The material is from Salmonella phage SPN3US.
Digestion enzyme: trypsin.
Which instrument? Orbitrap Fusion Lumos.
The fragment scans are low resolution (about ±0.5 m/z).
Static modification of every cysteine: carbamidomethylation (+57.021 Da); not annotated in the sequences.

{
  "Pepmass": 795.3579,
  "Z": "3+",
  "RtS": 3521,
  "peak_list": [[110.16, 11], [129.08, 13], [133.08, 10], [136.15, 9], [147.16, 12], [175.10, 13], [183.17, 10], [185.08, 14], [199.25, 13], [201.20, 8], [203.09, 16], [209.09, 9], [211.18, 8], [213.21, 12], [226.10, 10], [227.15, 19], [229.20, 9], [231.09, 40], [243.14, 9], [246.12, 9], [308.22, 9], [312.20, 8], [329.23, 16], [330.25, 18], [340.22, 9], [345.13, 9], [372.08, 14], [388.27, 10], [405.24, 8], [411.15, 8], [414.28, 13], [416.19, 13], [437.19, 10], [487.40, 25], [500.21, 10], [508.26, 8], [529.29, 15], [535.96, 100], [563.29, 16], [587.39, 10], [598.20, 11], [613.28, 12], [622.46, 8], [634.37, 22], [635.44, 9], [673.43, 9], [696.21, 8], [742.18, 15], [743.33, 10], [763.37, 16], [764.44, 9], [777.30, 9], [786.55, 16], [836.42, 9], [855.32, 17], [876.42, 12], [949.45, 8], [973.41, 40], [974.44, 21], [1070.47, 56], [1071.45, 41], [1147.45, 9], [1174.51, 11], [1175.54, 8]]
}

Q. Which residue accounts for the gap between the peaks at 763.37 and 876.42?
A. The spacing comes out at 113.05. That corresponds to leucine or isoleucine (L/I), residue mass 113.08.

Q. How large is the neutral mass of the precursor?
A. Computed: 2383.052 Da. Method: (m/z − 1.00728) × 3.

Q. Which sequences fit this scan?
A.
1. CPHAM[+15.9949]EICNNAPPLEAFSPGR - 99%

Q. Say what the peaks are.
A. immonium H (110.16), a1 (133.08), y1 (175.10), y3 (329.23), y4 (416.19), y9++ (487.40), b8++ (508.26), y10++ (535.96), y5 (563.29), b5 or b10-H2O++ (613.28), b10++ (622.46), y6 (634.37), y6 isotope (635.44), b6 or y20+++ (742.18), y7 (763.37), y7 isotope (764.44), b7 (855.32), y8 (876.42), y9 (973.41), y9 isotope (974.44), y10 (1070.47), y10 isotope (1071.45)

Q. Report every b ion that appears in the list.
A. b7, b8 and b10.

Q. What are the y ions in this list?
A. y1, y3, y4, y5, y6, y7, y8, y9 and y10.